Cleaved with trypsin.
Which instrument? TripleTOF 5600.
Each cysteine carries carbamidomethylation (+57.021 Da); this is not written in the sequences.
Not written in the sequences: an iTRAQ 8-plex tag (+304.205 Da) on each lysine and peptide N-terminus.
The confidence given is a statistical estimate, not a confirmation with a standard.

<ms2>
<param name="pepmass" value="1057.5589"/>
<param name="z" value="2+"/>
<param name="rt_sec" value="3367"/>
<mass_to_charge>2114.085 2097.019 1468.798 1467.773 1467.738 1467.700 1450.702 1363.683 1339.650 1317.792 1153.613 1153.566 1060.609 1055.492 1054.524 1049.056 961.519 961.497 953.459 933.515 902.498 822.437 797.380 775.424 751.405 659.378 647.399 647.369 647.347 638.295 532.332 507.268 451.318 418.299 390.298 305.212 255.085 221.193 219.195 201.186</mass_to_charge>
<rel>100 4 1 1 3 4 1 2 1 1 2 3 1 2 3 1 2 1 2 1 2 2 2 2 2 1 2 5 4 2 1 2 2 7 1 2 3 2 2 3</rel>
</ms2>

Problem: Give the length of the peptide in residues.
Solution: Residues: 16.

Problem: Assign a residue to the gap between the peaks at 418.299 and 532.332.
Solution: The distance between the peaks is 114.033, which fits the residue mass of asparagine (N), 114.043.

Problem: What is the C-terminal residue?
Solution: R = arginine.

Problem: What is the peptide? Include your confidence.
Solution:
1) LNDQWVTMALMGGFAR (prob. 99%)

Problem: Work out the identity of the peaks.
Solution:
305.21 tag ion
390.30 a_1
418.30 b_1
507.27 y_5
532.33 b_2
638.30 y_6
647.37 b_3
751.41 y_7
775.42 b_4
822.44 y_8
953.46 y_9
961.50 b_5
1054.52 y_10
1153.57 y_11
1339.65 y_12
1363.68 b_9
1450.70 y_13-NH3
1467.74 y_13
2114.09 precursor

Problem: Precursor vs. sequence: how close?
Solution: The error is +13.1 ppm relative to the theoretical m/z of 1057.5451.

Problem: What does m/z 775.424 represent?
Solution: Ion b_4 is the peak at m/z 775.424: the first 4 residues (LNDQ), charge 1+.

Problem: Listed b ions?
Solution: b1, b2, b3, b4, b5 and b9.

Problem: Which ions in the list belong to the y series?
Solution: y5, y6, y7, y8, y9, y10, y11, y12 and y13.